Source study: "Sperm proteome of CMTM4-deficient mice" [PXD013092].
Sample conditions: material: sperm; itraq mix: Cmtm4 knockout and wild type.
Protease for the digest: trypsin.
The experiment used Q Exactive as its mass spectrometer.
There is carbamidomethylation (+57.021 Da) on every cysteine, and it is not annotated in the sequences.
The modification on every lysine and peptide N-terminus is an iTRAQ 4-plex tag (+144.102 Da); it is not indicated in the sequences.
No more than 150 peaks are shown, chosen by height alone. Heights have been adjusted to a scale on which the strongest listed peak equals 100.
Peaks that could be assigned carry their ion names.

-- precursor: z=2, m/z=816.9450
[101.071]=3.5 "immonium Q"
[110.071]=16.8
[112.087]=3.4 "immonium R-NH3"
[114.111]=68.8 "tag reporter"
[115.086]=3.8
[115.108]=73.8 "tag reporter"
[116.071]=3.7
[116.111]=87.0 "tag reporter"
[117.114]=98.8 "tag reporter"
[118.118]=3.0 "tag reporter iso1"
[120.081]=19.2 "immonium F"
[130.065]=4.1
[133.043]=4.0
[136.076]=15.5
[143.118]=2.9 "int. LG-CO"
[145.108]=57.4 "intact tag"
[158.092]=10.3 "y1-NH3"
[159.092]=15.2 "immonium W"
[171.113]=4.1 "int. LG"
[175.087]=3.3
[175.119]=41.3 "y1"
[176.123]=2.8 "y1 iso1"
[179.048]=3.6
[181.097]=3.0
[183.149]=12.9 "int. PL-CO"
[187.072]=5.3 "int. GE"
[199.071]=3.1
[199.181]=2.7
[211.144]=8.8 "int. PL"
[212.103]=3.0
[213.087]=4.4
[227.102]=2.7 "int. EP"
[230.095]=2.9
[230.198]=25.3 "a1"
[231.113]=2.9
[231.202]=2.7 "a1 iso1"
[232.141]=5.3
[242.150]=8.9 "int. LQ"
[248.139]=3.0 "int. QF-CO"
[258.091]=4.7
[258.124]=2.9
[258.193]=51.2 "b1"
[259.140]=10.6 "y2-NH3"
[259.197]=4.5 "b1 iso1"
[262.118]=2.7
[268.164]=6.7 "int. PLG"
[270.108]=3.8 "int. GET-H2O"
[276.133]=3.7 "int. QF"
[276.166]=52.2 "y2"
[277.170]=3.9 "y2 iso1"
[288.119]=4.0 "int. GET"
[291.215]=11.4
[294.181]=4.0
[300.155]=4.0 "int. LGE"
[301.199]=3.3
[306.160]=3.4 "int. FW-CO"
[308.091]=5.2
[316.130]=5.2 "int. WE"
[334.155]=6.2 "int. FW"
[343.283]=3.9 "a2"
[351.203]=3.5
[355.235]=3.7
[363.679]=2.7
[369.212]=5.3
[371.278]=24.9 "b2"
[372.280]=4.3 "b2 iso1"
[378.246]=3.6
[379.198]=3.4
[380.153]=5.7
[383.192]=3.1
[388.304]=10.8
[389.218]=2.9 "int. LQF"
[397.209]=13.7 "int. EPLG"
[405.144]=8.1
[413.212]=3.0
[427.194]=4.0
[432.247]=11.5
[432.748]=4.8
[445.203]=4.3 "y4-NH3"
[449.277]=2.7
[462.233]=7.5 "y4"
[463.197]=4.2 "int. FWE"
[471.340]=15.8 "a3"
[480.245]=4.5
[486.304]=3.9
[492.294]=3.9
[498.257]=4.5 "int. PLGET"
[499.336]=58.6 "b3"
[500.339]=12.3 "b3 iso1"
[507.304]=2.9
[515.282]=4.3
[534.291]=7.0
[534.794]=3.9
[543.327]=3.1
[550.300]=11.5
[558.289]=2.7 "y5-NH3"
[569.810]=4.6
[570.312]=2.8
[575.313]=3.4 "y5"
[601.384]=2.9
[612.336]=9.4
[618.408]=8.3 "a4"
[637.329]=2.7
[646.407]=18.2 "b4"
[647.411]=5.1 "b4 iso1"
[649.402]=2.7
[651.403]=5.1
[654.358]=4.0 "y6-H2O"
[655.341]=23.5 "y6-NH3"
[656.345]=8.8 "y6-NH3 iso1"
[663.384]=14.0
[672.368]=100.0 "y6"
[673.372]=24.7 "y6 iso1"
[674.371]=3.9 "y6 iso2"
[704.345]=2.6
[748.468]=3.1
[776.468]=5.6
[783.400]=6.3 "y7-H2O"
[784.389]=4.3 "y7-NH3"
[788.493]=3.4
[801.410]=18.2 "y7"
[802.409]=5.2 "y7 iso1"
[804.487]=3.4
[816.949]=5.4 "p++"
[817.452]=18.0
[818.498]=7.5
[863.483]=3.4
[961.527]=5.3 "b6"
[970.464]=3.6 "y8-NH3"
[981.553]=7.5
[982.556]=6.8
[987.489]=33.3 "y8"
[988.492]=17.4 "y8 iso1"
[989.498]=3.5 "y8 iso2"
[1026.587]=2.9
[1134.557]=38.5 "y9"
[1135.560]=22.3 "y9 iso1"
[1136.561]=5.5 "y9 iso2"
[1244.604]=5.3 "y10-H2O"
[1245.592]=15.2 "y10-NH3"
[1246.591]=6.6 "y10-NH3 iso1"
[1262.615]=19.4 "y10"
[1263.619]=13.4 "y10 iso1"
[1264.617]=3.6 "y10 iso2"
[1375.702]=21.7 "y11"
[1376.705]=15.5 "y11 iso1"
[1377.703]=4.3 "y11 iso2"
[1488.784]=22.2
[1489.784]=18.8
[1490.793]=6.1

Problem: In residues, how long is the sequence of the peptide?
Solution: Peptide length = 12 residues.

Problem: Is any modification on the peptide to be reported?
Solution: Nope.

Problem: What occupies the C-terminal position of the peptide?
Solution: R = arginine.

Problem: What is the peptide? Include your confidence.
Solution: {"LLQFWEPLGETR": 0.99}

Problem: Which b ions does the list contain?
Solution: b1, b2, b3, b4 and b6.

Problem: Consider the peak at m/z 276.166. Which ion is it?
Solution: The ion y2 accounts for m/z 276.166: the last 2 residues (TR), charge 1+.

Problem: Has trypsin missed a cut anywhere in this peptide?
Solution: No, none.

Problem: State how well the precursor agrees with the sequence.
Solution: Taking 816.9469 as the calculated m/z, the error equals -2.4 ppm.